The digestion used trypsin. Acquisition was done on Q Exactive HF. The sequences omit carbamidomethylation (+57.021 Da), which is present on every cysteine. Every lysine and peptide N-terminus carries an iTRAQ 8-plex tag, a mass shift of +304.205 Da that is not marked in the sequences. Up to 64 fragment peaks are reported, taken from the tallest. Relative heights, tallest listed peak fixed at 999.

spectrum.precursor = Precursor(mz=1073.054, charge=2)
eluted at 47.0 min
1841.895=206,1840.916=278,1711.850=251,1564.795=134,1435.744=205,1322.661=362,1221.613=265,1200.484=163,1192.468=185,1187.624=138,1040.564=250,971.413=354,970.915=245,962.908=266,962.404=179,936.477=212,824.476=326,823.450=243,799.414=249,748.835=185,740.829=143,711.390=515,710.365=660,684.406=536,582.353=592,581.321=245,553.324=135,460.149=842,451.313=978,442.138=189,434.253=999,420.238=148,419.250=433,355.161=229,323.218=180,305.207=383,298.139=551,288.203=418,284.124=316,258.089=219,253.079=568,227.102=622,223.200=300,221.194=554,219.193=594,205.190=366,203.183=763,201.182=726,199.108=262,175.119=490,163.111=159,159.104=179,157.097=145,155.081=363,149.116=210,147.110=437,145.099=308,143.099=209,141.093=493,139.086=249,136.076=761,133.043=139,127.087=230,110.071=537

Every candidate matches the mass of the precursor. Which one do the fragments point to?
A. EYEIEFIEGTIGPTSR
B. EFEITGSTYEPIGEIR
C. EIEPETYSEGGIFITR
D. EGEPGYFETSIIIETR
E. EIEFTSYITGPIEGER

Answer: B
b and y ions matched: 4 for A, 12 for B, 3 for C, 3 for D and 6 for E.

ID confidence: 99%
Peak annotations: 136.076 (imm Y) | 175.119 (y1) | 288.203 (y2) | 434.253 (b1) | 553.324 (a2) | 581.321 (b2) | 684.406 (y6) | 710.365 (b3) | 823.450 (b4) | 1221.613 (y11) | 1322.661 (y12) | 1435.744 (y13) | 1564.795 (y14) | 1711.850 (y15)